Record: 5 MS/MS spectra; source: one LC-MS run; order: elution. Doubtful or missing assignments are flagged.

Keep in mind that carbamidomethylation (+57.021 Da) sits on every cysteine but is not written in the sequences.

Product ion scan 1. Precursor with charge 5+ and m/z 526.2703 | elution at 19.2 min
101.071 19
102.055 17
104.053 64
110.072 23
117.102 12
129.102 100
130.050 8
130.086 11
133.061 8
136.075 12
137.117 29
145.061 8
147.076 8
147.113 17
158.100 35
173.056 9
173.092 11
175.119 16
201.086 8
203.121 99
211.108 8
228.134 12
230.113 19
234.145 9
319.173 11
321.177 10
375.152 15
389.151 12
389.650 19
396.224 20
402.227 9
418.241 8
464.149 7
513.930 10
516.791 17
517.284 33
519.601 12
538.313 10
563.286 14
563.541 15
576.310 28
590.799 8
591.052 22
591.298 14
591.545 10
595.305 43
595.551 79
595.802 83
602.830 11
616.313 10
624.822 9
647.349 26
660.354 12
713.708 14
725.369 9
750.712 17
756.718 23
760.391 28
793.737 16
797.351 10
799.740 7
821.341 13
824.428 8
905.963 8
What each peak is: y1 +K 147.113 | y2 +S 234.145 | y3 +S 321.177 | y9++ 538.313 | y10++ +E 602.830 | y10+++ 402.227 | y11++ +D 660.354 | y13++ +AE 760.391 | y14++ +K 824.428 | y15++ +Y 905.963 | y18+++ +AEK 713.708 | y19+++ +E 756.718 | y1-H2O 129.102 | y1-NH3 130.086 | a2 203.121 | immonium Q 101.071 | immonium E 102.055 | immonium M 104.053 | immonium Y 136.075
Candidate peptides:
#1 MVQEAEKYKAEDEKQRDKVSSK with an M+1 precursor, probability 90%
Modifications: none; Calculated mass: 2625.3068 Da; Matched intensity: 37%; Species: Homo sapiens; Observed mass: 2626.315 Da (M+1 peak)

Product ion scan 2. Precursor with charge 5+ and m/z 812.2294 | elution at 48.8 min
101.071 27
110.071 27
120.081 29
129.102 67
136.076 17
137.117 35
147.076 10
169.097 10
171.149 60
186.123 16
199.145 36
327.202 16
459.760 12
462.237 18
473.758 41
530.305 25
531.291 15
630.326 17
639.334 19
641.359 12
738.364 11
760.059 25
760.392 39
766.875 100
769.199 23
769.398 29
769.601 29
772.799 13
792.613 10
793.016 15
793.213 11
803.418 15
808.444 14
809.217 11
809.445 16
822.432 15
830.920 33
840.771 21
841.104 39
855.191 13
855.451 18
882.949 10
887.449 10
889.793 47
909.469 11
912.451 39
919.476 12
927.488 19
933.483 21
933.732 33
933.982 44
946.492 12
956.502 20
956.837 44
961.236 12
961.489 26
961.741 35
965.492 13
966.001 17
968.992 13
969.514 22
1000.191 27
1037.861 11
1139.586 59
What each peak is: y5 531.291 | y15++ 738.364 | y16++ +G 766.875 | y17++ +K 830.920 | y18++ +Y 912.451 | y19++ +I 968.992 | y22++ +PMI 1139.586 | y22+++ 760.059 | y25+++ +GGK 840.771 | y26+++ +F 889.793 | y27+++ +L 927.488 | y28+++ +S 956.502 | y29+++ +M 1000.191 | y30+++ +L 1037.861 | b2 +VV 199.145 | b3 +Q 327.202 | b6 +GKE 641.359 | b8 +PA 809.445 | b9++ +H 473.758 | b10++ +L 530.305 | b12++ +MS 639.334 | b12-H2O++ 630.326 | a2 171.149 | internal PA 169.097 | internal GK 186.123 | immonium Q 101.071 | immonium H 110.071 | immonium F 120.081 | immonium Y 136.076 | y22+++ isotope 760.392 | y25+++ isotope 841.104 | y28+++ isotope 956.837
Candidate peptides:
#1 VVQGKEPAHLMSLFGGKPMIIYKGGTSREGGQTAPASTR, probability 90%
Modifications: none; Calculated mass: 4056.1037 Da; Matched intensity: 59%; Species: Homo sapiens; Observed mass: 4056.111 Da

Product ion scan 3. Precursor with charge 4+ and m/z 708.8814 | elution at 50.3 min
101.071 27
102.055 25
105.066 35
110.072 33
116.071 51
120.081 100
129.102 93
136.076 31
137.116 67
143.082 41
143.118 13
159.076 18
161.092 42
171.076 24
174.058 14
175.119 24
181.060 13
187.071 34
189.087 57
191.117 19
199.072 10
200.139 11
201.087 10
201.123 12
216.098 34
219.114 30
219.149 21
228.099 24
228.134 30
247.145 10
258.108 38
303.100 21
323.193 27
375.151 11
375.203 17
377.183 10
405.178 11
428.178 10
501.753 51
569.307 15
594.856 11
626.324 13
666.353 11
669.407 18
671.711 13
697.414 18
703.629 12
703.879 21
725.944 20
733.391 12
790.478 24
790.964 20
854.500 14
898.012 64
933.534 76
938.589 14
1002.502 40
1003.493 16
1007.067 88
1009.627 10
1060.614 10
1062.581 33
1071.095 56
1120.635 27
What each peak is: y1 +R 175.119 | y5 697.414 | y7 +LK 938.589 | y8 +A 1009.627 | y11++ +AEK 669.407 | y12++ +I 725.944 | y13++ +E 790.478 | y14++ +Q 854.500 | y15++ +S 898.012 | y16++ +A 933.534 | y17++ +F 1007.067 | y17+++ 671.711 | y18++ +Q 1071.095 | y19++ +V 1120.635 | b2 +ST 189.087 | b4 +GE 375.151 | y18-NH3++ 1062.581 | b2-H2O 171.076 | b3-H2O 228.099 | b5-H2O 428.178 | a2 161.092 | internal TG 159.076 | internal GE 187.071 | internal AF-CO 191.117 | internal KA 200.139 | internal EA 201.087 | internal SQ 216.098 | internal AF 219.114 | internal FV-CO 219.149 | internal VQ 228.134 | internal FV 247.145 | internal QE 258.108 | internal FVQ 375.203 | internal GEAF 405.178 | immonium Q 101.071 | immonium E 102.055 | immonium H 110.072 | immonium F 120.081
Candidate peptides:
#1 STGEAFVQFASQEIAEKALKKHKER, probability 99%
Modifications: none; Calculated mass: 2831.4930 Da; Matched intensity: 63%; Observed mass: 2831.496 Da

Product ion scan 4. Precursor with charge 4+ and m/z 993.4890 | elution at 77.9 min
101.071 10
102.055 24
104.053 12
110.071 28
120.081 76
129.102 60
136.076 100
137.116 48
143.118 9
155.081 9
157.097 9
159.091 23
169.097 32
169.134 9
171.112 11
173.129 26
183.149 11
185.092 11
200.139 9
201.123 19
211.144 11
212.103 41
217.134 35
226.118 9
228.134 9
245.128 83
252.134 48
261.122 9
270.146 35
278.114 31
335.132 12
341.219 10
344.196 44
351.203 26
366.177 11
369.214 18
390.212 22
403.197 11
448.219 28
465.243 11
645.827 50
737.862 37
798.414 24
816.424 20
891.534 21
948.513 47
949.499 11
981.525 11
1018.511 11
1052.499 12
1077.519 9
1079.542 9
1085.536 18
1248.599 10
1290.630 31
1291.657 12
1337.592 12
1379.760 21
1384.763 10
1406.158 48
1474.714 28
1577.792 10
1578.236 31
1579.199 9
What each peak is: y3 +GWK 390.212 | y7 948.513 | y8 +M 1079.542 | y10 +PN 1290.630 | y10++ 645.827 | y12 +PS 1474.714 | y12++ 737.862 | y24++ 1406.158 | b2 +IG 171.112 | b4 +YN 448.219 | b8 816.424 | b23++ 1248.599 | y1-H2O 129.102 | b8-H2O 798.414 | a2 143.118 | internal PAT-H2O 252.134 | internal PAT 270.146 | internal GYN 335.132 | internal VPF 344.196 | internal PATV 369.214 | immonium E 102.055 | immonium M 104.053 | immonium H 110.071 | immonium F 120.081 | immonium Y 136.076 | immonium W 159.091
Candidate peptides:
#1 IGYNPATVPFVPISGWHGDNMLEPSPNMPWFKGWK with an M+1 precursor, probability 90%
Modifications: none; Calculated mass: 3968.9171 Da; Matched intensity: 55%; Species: Homo sapiens; Observed mass: 3969.927 Da (M+1 peak)

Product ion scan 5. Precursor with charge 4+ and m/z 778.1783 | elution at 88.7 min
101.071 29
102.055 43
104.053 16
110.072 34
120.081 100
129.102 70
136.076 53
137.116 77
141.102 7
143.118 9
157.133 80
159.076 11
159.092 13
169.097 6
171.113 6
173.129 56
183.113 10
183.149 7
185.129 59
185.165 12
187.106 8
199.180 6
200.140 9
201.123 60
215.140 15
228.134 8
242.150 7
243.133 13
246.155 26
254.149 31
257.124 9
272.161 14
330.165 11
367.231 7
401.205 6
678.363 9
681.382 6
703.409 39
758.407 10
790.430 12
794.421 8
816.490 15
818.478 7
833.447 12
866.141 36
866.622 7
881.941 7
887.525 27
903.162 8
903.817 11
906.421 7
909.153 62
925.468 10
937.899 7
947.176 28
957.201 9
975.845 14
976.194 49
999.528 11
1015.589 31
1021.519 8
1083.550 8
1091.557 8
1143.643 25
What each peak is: y2 +AR 246.155 | y6 703.409 | y7 +I 816.490 | y8 +A 887.525 | y9 +Q 1015.589 | y10 +Q 1143.643 | y23+++ 866.141 | y24+++ +E 909.153 | y26+++ +SL 975.845 | y27+++ +A 999.528 | b2 +IA 185.129 | b3 +S 272.161 | b3-H2O 254.149 | b4-H2O 367.231 | b15-NH3++ 790.430 | a2 157.133 | internal SLE 330.165 | internal ASLE 401.205 | immonium Q 101.071 | immonium E 102.055
Candidate peptides:
#1 IASLEVEN[Deamidated]QSLRGVVQELQQAISKLEAR, probability 40%
#2 IASLEVENQSLRGVVQ[Deamidated]ELQQAISKLEAR, probability 25%
#3 IASLEVENQ[Deamidated]SLRGVVQELQQAISKLEAR, probability 20%
#4 other, probability 15%
Species: Homo sapiens; Observed mass: 3108.684 Da

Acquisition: Biological source: Homo sapiens. Conditions of this sample: strain: MCF-7; material: cell lysate; method: SILAC, Q Exactive; silac pair: MCF-7 vs MCF-7 control. Enzymatic digestion was performed using trypsin. MS/MS fragmentation: HCD.